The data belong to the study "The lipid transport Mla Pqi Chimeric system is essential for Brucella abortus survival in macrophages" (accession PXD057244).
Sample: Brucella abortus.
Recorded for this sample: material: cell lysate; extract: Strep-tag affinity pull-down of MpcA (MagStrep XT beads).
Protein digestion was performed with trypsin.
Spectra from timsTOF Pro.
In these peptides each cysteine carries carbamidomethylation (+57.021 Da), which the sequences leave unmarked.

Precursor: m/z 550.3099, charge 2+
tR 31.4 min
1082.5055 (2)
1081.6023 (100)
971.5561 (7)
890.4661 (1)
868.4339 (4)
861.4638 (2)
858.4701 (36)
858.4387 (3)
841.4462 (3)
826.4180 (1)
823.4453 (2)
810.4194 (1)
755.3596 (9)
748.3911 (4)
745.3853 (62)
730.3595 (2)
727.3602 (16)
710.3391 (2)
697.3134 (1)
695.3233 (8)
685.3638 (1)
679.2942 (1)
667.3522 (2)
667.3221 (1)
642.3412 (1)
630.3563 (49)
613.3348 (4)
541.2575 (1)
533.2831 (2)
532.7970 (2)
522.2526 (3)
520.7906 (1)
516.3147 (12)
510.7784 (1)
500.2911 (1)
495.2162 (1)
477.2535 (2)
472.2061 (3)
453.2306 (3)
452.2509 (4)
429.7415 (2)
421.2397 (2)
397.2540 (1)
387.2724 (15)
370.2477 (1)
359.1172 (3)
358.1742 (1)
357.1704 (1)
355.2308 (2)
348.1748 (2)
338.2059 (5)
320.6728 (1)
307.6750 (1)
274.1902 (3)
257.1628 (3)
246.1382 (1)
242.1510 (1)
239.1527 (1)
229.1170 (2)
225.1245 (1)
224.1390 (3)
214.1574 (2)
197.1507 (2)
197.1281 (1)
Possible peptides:
1. QLLDNELVR - 99%
Mods: none
Molecular formula: C47H82N14O16
Calculated monoisotopic mass: 1098.6033 Da
Explained intensity: 53%
Bonds covered: 7 of 8
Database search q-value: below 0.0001
Source protein: Iron compound ABC transporter, periplasmic iron (BruAb2_0553, Q578G4)
Location: 264-272
Neutral mass: 1098.605 Da
Residues the ladder does not order: V8-R9
Assigned peaks: 274.1902 = y2 | 387.2724 = y3 | 516.3147 = y4 | 630.3563 = y5 | 745.3853 = y6 | 858.4701 = y7 | 429.7415 = y7^2 | 971.5561 = y8 | 242.1510 = b2 | 355.2308 = b3 | 257.1628 = y2-NH3 | 370.2477 = y3-NH3 | 613.3348 = y5-NH3 | 841.4462 = y7-NH3 | 224.1390 = b2-H2O | 225.1245 = b2-NH3 | 338.2059 = b3-NH3 | 452.2509 = b4-H2O | 453.2306 = b4-NH3 | 214.1574 = a2 | 229.1170 = internal-LD | 472.2061 = internal-LDNE